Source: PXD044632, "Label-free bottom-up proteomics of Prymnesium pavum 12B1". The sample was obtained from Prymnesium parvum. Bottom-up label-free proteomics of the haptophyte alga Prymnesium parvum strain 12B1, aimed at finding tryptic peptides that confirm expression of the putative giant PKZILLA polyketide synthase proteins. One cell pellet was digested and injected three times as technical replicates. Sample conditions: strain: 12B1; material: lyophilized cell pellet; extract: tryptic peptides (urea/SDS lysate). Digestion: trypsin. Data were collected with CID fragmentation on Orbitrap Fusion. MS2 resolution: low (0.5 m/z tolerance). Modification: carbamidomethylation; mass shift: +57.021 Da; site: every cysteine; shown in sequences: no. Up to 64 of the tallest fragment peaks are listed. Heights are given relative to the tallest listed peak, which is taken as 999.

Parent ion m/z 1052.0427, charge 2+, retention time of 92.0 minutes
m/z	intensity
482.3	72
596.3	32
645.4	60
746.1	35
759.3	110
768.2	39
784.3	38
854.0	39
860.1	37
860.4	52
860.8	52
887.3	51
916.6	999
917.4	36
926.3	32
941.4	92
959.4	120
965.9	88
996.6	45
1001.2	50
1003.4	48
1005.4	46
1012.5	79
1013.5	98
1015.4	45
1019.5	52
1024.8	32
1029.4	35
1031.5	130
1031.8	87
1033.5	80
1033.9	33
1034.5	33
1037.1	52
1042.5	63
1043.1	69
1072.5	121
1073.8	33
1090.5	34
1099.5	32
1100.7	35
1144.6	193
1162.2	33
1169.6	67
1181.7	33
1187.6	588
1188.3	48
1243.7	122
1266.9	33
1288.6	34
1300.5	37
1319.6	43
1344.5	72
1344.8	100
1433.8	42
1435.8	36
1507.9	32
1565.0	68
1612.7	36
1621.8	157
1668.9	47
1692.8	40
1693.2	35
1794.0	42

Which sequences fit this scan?
ATHTAGGYTVLDPSSPIFLR, 99%

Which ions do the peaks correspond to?
y8 916.6
b12 1187.6
y10 1144.6
y15 1621.8
y9 1031.5
y11 1243.7
b11 1072.5
b10 959.4
b8 759.3
y12 1344.8
y9-H2O 1013.5
b10-H2O 941.4
y18 2+ 965.9
b5 482.3
parent-H2O 2+ 1043.1
y14 1565.0
b12-H2O 1169.6
y5 645.4
b9 860.4
b17 1668.9
y17 1794.0
y13 1507.9
b7 596.3

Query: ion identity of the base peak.
m/z 916.6, ion y8, the last 8 residues (PSSPIFLR), charge 1+.